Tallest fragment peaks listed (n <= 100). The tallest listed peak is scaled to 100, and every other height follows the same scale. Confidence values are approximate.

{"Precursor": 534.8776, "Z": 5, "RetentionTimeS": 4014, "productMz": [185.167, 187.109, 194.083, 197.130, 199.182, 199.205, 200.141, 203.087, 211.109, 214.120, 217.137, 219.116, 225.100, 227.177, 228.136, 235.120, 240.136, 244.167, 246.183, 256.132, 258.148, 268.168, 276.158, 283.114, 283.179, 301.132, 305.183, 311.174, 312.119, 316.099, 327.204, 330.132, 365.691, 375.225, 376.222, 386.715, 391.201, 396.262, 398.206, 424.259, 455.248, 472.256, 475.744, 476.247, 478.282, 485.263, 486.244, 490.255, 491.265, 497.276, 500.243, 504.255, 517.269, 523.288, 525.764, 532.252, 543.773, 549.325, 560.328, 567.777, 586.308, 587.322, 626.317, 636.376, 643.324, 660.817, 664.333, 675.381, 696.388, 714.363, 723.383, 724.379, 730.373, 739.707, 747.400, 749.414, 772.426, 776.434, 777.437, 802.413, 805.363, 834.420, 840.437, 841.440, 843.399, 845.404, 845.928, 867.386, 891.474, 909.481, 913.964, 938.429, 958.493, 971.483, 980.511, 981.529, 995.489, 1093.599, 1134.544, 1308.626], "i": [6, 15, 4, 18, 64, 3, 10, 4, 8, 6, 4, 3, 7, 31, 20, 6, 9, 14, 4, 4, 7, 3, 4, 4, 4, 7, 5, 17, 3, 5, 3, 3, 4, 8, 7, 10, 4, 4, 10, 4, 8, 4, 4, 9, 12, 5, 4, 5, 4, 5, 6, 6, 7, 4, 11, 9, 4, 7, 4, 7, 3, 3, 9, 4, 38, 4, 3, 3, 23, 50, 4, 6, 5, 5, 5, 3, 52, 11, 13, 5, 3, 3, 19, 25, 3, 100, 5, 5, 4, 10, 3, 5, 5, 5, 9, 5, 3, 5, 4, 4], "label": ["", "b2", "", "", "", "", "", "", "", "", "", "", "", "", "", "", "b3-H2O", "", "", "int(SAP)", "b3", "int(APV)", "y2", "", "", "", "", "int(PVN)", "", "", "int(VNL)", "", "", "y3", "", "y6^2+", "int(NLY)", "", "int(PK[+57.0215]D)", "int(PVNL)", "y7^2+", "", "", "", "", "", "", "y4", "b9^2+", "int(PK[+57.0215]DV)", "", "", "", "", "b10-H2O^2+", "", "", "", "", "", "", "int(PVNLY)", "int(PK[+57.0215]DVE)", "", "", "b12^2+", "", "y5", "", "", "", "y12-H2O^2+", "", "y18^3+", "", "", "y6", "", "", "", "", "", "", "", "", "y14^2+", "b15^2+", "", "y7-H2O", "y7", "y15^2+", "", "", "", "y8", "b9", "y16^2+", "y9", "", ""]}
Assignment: VSAPVNLYHSHDAWLAHPK[+57.0215]DVEK - medium, 75%
Measured neutral mass: 2669.352 Da

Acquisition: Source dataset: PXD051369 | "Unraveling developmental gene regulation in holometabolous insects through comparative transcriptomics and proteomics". Species of origin: Bombyx mori. Digest: trypsin. Precursors were fragmented using HCD; instrument: Orbitrap Exploris 480.